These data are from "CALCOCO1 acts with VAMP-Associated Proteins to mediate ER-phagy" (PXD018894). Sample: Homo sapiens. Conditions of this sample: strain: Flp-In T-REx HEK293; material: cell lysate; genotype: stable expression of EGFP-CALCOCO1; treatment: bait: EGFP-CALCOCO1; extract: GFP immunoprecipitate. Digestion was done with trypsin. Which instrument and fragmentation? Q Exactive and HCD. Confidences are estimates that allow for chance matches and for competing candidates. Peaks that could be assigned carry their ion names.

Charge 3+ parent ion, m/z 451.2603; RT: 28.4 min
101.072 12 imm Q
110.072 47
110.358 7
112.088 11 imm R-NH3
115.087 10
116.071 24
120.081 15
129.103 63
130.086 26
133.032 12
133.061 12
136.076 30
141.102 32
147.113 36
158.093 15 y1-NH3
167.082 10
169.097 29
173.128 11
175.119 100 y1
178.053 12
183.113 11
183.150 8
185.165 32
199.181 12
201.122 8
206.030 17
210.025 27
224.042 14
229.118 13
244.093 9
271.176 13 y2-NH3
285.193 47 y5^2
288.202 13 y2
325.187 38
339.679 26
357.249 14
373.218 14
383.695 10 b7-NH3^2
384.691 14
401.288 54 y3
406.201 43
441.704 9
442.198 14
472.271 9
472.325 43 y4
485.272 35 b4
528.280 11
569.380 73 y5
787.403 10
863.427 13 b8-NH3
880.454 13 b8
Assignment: KLQDPSNPAIIR [99%]
Modifications: none
Elemental formula: C59H102N18O18
Error: -2.1 ppm
Backbone bonds with an ion: 6 of 11
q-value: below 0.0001
Neutral mass: 1350.759 Da